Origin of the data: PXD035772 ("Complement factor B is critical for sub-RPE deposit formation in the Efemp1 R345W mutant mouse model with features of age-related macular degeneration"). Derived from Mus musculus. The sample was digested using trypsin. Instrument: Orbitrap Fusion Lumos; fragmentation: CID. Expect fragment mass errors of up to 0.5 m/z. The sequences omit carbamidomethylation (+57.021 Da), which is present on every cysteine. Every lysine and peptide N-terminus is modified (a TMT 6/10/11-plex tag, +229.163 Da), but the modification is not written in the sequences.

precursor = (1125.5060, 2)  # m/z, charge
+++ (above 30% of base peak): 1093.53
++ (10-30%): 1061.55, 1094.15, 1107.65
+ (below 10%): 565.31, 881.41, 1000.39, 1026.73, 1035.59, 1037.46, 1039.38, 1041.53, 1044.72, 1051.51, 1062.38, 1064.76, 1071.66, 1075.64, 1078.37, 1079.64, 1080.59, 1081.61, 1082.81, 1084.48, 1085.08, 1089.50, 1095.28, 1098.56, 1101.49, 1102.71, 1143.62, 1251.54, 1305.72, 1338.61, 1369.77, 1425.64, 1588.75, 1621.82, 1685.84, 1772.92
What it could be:
  LATM[+15.9949]YSSGSPEGGSDSSESR: 0.90
Calculated mass: 2248.9957 Da
Precursor mass error: +0.8 ppm
Backbone bonds with an ion: 8 of 19
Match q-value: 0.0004
Protein: E3 ubiquitin-protein ligase HECTD1 (Hectd1, Q69ZR2)
Neutral mass: 2248.997 Da
Annotation: 565.31 [y5] | 881.41 [y9] | 1089.50 [y11-H2O] | 1107.65 [y11] | 1143.62 [b9] | 1251.54 [y13] | 1338.61 [y14] | 1369.77 [b11] | 1425.64 [y15] | 1588.75 [y16] | 1685.84 [b15] | 1772.92 [b16]